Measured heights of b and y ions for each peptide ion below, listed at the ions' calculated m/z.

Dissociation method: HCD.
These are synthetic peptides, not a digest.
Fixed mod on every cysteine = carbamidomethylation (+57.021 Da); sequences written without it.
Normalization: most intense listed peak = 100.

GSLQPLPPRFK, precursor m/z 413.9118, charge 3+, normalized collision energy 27
(145.061,7) = b2;
(147.113,3) = y1;
(258.145,6) = b3;
(274.171,1) = y4²⁺;
(294.181,2) = y2;
(322.698,73) = y5²⁺;
(379.240,3) = y6²⁺;
(386.203,6) = b4;
(427.766,32) = y7²⁺;
(450.282,2) = y3;
(473.777,1) = b9²⁺;
(491.795,2) = y8²⁺;
(547.335,18) = y4;
(548.337,6) = y9²⁺;
(591.853,1) = y10²⁺;
(596.340,1) = b6;
(644.388,100) = y5;
(757.472,6) = y6;
(854.525,14) = y7

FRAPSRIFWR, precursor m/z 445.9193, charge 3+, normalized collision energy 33
(175.119,100) = y1;
(358.204,13) = b6²⁺;
(375.214,13) = b3;
(481.272,22) = y7²⁺;
(488.280,18) = b8²⁺;
(508.267,42) = y3;
(516.791,61) = y8²⁺;
(621.351,33) = y4

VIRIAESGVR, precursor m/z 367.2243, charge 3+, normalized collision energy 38
(137.597,1) = y2²⁺;
(175.119,100) = y1;
(185.134,8) = b3²⁺;
(209.624,1) = y4²⁺;
(213.160,6) = b2;
(274.187,10) = y2;
(331.209,44) = y3;
(369.261,42) = b3;
(418.241,62) = y4;
(444.257,25) = y8²⁺;
(482.345,12) = b4;
(500.799,43) = y9²⁺;
(547.283,17) = y5;
(553.382,13) = b5;
(618.321,23) = y6;
(682.425,4) = b6;
(731.405,22) = y7;
(826.478,2) = b8

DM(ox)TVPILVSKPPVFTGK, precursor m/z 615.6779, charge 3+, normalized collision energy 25
(147.113,1) = y1;
(204.134,1) = y2;
(263.070,22) = b2;
(305.182,1) = y3;
(364.117,8) = b3;
(373.216,3) = y7²⁺;
(437.263,1) = y8²⁺;
(452.250,1) = y4;
(463.186,4) = b4;
(480.779,1) = y9²⁺;
(530.313,2) = y10²⁺;
(551.319,1) = y5;
(586.856,6) = y11²⁺;
(643.398,1) = y12²⁺;
(648.372,1) = y6;
(673.323,1) = b6;
(691.924,100) = y13²⁺;
(741.458,17) = y14²⁺;
(745.424,18) = y7;
(786.407,1) = b7;
(791.982,43) = y15²⁺;
(865.500,1) = y16²⁺;
(873.519,2) = y8;
(885.475,1) = b8;
(960.551,5) = y9;
(972.507,1) = b9;
(1059.620,3) = y10;
(1172.704,2) = y11;
(1285.788,1) = y12;
(1382.841,1) = y13

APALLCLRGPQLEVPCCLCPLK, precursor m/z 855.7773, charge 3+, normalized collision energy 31
(147.113,8) = y1;
(169.097,57) = b2;
(240.134,54) = b3;
(260.197,3) = y2;
(353.218,34) = b4;
(357.250,37) = y3;
(448.263,1) = b8²⁺;
(466.302,14) = b5;
(475.716,1) = y7²⁺;
(517.280,17) = y4;
(524.243,50) = y8²⁺;
(573.777,3) = y9²⁺;
(589.329,17) = b11²⁺;
(626.333,4) = b6;
(630.364,5) = y5;
(645.871,10) = b12²⁺;
(710.392,30) = b13²⁺;
(739.417,2) = b7;
(759.927,7) = b14²⁺;
(790.395,7) = y6;
(895.518,6) = b8;
(913.957,6) = y15²⁺;
(950.426,8) = y7;
(952.540,3) = b9;
(970.499,17) = y16²⁺;
(1047.478,100) = y8;
(1050.515,40) = y17²⁺;
(1107.057,45) = y18²⁺;
(1146.547,13) = y9;
(1163.599,23) = y19²⁺;
(1177.651,3) = b11;
(1199.117,30) = y20²⁺;
(1247.644,3) = y21²⁺;
(1275.589,7) = y10;
(1290.735,1) = b12;
(1388.673,3) = y11;
(1419.778,7) = b13;
(1518.846,7) = b14;
(1670.806,1) = y14